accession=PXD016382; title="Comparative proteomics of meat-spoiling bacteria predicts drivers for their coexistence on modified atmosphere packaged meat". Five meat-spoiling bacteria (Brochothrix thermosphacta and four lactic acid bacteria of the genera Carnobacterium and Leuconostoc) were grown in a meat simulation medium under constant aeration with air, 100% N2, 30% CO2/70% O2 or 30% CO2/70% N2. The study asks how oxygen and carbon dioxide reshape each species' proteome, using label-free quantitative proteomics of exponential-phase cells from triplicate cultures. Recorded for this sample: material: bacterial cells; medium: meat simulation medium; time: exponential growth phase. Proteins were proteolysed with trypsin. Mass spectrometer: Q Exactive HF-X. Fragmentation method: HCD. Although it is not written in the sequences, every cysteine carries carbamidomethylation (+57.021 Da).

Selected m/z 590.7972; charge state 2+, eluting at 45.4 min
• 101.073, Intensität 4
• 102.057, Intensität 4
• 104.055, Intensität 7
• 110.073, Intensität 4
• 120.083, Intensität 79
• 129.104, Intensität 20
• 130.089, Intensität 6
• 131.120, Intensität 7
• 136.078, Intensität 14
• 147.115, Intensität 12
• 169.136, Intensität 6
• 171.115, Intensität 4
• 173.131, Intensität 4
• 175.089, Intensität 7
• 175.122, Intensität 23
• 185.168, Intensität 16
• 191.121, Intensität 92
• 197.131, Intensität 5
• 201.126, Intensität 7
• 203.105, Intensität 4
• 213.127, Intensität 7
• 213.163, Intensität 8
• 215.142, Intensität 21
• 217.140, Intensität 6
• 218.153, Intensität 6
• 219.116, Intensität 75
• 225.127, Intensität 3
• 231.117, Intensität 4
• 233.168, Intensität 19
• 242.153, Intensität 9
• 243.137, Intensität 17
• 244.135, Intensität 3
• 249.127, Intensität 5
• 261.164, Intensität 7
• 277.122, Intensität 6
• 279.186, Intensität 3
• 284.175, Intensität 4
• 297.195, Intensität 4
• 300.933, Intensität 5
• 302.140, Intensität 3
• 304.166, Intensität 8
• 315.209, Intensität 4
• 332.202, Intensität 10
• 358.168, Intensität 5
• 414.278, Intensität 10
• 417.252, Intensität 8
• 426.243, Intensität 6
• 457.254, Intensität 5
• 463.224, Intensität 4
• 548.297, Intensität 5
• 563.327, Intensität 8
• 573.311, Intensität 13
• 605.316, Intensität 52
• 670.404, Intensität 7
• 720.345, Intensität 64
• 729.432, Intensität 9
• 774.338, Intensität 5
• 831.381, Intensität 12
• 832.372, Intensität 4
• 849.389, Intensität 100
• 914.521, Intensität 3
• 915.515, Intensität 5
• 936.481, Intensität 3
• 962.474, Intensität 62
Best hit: AFIEDGMIER
ID confidence: 99%
Also possible: none close
Mods: none
Formula: C51H81N13O17S
Theoretical neutral mass: 1179.5594 Da
Intensity explained: 71%
Bond coverage: 8 of 9
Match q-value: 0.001
Measured neutral mass: 1179.580 Da
Peak assignments:
y7 849.39
a2 191.12
immonium F 120.08
b2 219.12
y6 720.35
y8 962.47
y5 605.32
y1 175.12
internal IE-CO 215.14
internal FI-CO 233.17
internal IE 243.14
y7-H2O 831.38
b3 332.20
y2 304.17
y3 417.25
internal FI 261.16
immonium M 104.06
y4 548.30
internal IED 358.17
immonium E 102.06
internal IE-H2O 225.13